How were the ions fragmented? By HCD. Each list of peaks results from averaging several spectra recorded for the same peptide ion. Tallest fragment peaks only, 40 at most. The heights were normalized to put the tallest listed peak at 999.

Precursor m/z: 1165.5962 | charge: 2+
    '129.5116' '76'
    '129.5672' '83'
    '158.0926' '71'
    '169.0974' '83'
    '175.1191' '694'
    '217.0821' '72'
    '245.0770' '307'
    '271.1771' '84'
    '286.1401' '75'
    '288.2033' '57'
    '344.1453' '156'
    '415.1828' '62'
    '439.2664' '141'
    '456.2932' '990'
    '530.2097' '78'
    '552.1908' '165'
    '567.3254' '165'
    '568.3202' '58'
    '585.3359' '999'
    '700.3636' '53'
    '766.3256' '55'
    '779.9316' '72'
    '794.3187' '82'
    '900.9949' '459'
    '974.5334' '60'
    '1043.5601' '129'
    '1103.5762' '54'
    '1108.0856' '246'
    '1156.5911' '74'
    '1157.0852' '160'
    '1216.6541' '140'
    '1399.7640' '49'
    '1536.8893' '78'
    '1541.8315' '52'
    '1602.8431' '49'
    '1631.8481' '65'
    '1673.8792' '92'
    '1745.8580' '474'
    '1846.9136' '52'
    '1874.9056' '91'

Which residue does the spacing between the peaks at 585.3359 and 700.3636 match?
The interval measures 115.0277 and matches aspartate (D), residue mass 115.0269.

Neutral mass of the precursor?
2329.178 Da, from (m/z − 1.00728) × 2.

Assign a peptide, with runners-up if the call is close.
DEVADLEAAGIGIIQIDEPALR, carrying a sodium ion in place of a proton (+21.982 Da) at an undetermined site (almost certain, 99%)

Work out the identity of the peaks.
* 175.1191 = y(1)
* 288.2033 = y(2)
* 456.2932 = y(4)
* 585.3359 = y(5)
* 700.3636 = y(6)
* 1536.8893 = y(15)
* 1043.5601 = y(20)++
* 1108.0856 = y(21)++
* 245.0770 = b(2)
* 344.1453 = b(3)
* 415.1828 = b(4)
* 552.1908 = b(5)
* 794.3187 = b(7)
* 1745.8580 = b(17)
* 1874.9056 = b(18)
* 158.0926 = y(1)-NH3
* 271.1771 = y(2)-NH3
* 439.2664 = y(4)-NH3
* 567.3254 = y(5)-H2O
* 217.0821 = a(2)
* 766.3256 = a(7)
* 1846.9136 = a(18)
* 1156.5911 = precursor-H2O++
* 1157.0852 = precursor-NH3++
* 169.0974 = int. PA
* 568.3202 = y(5)-H2O 13C

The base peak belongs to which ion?
m/z 585.3359 is due to y(5), that is, the last 5 residues (EPALR), charge 1+.